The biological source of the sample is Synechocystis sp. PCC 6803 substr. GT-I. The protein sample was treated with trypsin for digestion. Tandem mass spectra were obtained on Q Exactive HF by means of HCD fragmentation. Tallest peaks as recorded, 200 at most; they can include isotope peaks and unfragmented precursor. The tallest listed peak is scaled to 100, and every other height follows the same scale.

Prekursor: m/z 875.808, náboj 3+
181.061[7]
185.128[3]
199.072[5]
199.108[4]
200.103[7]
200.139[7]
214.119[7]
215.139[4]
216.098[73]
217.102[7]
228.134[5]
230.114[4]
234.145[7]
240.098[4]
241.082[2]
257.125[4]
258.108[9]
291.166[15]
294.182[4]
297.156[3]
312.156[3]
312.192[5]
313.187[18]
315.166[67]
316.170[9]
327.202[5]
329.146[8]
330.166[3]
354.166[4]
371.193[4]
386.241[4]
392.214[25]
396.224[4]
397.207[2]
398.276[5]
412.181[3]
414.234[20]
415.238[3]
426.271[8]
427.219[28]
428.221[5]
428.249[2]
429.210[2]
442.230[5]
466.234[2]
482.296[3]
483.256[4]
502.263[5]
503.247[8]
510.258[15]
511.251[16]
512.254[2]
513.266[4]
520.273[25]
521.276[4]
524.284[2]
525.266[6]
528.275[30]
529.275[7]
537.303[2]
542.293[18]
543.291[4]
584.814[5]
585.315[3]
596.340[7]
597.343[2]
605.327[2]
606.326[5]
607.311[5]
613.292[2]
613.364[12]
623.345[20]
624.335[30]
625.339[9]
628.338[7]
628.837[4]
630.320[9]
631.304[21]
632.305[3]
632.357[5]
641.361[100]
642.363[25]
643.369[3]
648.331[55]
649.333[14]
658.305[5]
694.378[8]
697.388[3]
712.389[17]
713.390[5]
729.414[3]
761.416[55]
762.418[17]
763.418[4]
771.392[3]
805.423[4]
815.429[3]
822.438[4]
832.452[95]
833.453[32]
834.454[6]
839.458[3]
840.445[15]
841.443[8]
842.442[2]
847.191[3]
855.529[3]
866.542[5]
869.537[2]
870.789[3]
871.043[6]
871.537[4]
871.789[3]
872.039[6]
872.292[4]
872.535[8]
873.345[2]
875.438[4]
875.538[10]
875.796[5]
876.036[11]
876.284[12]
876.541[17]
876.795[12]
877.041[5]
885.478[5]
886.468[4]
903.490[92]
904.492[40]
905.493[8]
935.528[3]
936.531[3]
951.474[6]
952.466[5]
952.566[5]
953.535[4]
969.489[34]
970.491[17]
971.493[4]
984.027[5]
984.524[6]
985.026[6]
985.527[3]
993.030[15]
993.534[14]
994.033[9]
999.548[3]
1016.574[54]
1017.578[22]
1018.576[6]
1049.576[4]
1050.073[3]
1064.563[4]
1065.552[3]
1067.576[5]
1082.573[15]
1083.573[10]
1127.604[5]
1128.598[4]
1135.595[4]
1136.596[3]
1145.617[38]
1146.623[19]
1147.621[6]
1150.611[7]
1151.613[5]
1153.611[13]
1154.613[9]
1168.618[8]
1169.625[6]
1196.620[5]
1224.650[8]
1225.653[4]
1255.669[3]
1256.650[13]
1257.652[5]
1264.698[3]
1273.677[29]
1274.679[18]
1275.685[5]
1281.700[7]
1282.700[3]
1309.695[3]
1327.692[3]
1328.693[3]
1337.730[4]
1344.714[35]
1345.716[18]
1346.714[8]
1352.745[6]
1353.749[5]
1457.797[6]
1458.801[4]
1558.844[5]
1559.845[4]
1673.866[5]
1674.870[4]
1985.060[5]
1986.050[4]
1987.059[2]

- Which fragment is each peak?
  234.145 y2+ +SK, 291.166 y3+ +G, 392.214 y4+ +T, 520.273 y5+ +Q, 648.331 y6+ +Q, 761.416 y7+ +I, 832.452 y8+ +A, 903.490 y9+ +A, 1016.574 y10+ +L, 1145.617 y11+ +E, 1273.677 y12+ +Q, 1344.714 y13+ +A, 1457.797 y14+ +L, 1558.844 y15+ +T, 1673.866 y16+ +D, 1985.060 y19+ +PTL, 993.030 y19++, 1049.576 y20++ +I, 216.098 b2+ +SQ, 315.166 b3+ +V, 414.234 b4+ +V, 528.275 b5+ +N, 641.361 b6+ +I, 839.458 b8+ +PT, 1067.576 b10+ +LD, 1168.618 b11+ +T, 1281.700 b12+ +L, 1352.745 b13+ +A, 502.263 y5-H2O+, 503.247 y5-NH3+, 630.320 y6-H2O+, 631.304 y6-NH3+, 815.429 y8-NH3+, 885.478 y9-H2O+, 886.468 y9-NH3+, 999.548 y10-NH3+, 1127.604 y11-H2O+, 1255.669 y12-H2O+, 1256.650 y12-NH3+, 628.338 y12-H2O++, 1327.692 y13-NH3+, 984.027 y19-H2O++, 199.072 b2-NH3+, 297.156 b3-H2O+, 396.224 b4-H2O+, 397.207 b4-NH3+, 511.251 b5-NH3+, 623.345 b6-H2O+, 624.335 b6-NH3+, 822.438 b8-NH3+, 935.528 b9-NH3+, 1150.611 b11-H2O+, 386.241 a4+, 613.364 a6+, 185.128 int LA, 199.108 int PT, 200.103 int AQ, 200.139 int QV-CO, 214.119 int VN, 215.139 int TL, 228.134 int QV, 230.114 int QT, 240.098 int QE-H2O, 257.125 int QQ, 258.108 int QE, 294.182 int IPT-H2O, 312.156 int TLD-H2O, 312.192 int IPT, 313.187 int VVN, 327.202 int QVV, 329.146 int AQE, 330.166 int TLD, 371.193 int QEL, 426.271 int VVNI, 427.219 int PTLD, 442.230 int LAQE, 217.102 b2+ M+1, 316.170 b3+ M+1, 415.238 b4+ M+1, 428.221 int PTLD M+1, 512.254 b5-NH3+ M+1, 521.276 y5+ M+1, 529.275 b5+ M+1, 625.339 b6-NH3+ M+1, 628.837 y12-H2O++ M+1, 632.305 y6-NH3+ M+1, 642.363 b6+ M+1, 643.369 b6+ M+2, 649.333 y6+ M+1, 762.418 y7+ M+1, 763.418 y7+ M+2, 833.453 y8+ M+1, 834.454 y8+ M+2, 904.492 y9+ M+1, 905.493 y9+ M+2, 936.531 b9-NH3+ M+1, 984.524 y19-H2O++ M+1, 985.026 y19-H2O++ M+2, 985.527 y19-H2O++ M+3, 993.534 y19++ M+1, 994.033 y19++ M+2, 1017.578 y10+ M+1, 1018.576 y10+ M+2, 1050.073 y20++ M+1, 1128.598 y11-H2O+ M+1, 1146.623 y11+ M+1, 1147.621 y11+ M+2, 1151.613 b11-H2O+ M+1, 1169.625 b11+ M+1, 1257.652 y12-NH3+ M+1, 1274.679 y12+ M+1, 1275.685 y12+ M+2, 1282.700 b12+ M+1, 1328.693 y13-NH3+ M+1, 1345.716 y13+ M+1, 1346.714 y13+ M+2, 1353.749 b13+ M+1, 1458.801 y14+ M+1, 1559.845 y15+ M+1, 1674.870 y16+ M+1, 1986.050 y19+ M+1, 1987.059 y19+ M+2

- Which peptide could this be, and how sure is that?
  1) SQVVNIPTLDTLAQELAAIQQTGSK [0.99]

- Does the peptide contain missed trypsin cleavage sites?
  No site was missed.

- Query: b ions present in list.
  b2, b3, b4, b5, b6, b8, b10, b11, b12 and b13.